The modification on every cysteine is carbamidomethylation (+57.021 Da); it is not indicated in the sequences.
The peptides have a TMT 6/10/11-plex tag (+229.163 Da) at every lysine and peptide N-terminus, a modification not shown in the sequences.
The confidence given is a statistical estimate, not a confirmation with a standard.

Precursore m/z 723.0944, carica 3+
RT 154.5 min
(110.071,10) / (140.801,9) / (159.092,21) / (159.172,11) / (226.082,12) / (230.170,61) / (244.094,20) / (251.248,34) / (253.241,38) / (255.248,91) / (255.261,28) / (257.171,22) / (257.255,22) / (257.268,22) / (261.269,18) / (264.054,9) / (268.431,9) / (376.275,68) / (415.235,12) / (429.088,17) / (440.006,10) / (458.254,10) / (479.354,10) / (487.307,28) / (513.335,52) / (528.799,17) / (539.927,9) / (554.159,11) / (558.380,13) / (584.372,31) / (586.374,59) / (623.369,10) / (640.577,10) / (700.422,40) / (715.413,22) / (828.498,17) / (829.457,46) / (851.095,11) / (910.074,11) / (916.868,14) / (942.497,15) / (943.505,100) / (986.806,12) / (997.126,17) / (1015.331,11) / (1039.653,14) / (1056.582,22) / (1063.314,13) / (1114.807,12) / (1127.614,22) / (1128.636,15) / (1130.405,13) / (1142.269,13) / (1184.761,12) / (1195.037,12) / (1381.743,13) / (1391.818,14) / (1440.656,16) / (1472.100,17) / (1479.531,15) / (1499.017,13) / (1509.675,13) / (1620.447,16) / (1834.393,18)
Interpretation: LGSVNENLAVLLMAHK (confidence 99%)
Chemical formula: C91[13C]8H169N23[15N]2O26S; Calculated monoisotopic mass: 2166.2600 Da; Precursor error: +0.6 ppm; Share of listed intensity explained: 42%; Observed mass: 2166.261 Da
Assigned peaks: 376.28 = y1, 513.34 = y2, 257.17 = y2^2, 584.37 = y3, 715.41 = y4, 828.50 = y5, 487.31 = b3, 586.37 = b4, 700.42 = b5, 829.46 = b6, 943.51 = b7, 1056.58 = b8, 558.38 = a4, 110.07 = Imm-H, 230.17 = cleaved tag

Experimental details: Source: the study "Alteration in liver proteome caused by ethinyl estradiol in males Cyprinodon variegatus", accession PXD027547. The analysed material came from Cyprinodon variegatus. Sample conditions: run type: fraction series; material: liver; sex: male; TMT mix: 5 ethinyl estradiol 100 ng/L pools and 5 solvent control (DMSO) pools; time: 7 days exposure. Digestion was done with trypsin. Instrument for these spectra: LTQ Orbitrap Elite.